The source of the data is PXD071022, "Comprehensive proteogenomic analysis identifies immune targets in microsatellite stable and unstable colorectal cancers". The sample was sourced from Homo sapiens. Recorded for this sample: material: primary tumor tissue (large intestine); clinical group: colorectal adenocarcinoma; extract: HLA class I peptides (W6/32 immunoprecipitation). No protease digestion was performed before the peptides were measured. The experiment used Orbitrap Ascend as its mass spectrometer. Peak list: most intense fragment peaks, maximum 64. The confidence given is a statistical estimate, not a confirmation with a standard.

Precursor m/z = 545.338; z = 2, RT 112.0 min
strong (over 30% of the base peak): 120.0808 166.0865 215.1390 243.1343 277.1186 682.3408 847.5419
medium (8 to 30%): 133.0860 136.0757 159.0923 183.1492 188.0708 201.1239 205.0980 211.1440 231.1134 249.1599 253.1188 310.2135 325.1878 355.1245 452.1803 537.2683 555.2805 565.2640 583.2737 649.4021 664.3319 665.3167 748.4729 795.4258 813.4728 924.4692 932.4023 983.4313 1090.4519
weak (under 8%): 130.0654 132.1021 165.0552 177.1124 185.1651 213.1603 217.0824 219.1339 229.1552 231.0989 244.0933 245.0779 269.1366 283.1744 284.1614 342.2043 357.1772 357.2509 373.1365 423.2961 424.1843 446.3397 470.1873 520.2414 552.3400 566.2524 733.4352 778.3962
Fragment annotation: y1+ +F (166.0865) | y5+ (649.4021) | y6+ +V (748.4729) | y7+ +V (847.5419) | b2+ +LE (243.1343) | b3+ +V (342.2043) | a2+ (215.1390) | imm F (120.0808)
Interpretation: LEVVLRTLF
How sure: very likely
Formula: C52H88N12O13; Monoisotopic mass: 1088.6594 Da; Explained intensity: 37%; Cleavages seen: 4 of 8; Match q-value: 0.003; Species: Homo sapiens; Neutral mass: 1088.661 Da; Residues whose order the peaks leave open: L1-E2, L5-L8
Looks chimeric with: EENPIVLEF/2 at m/z 545.28, with b3+ (373.1365) | b4+ (470.1873) | b5+ (583.2737) | b6+ (682.3408) | b7+ (795.4258) | b8+ (924.4692)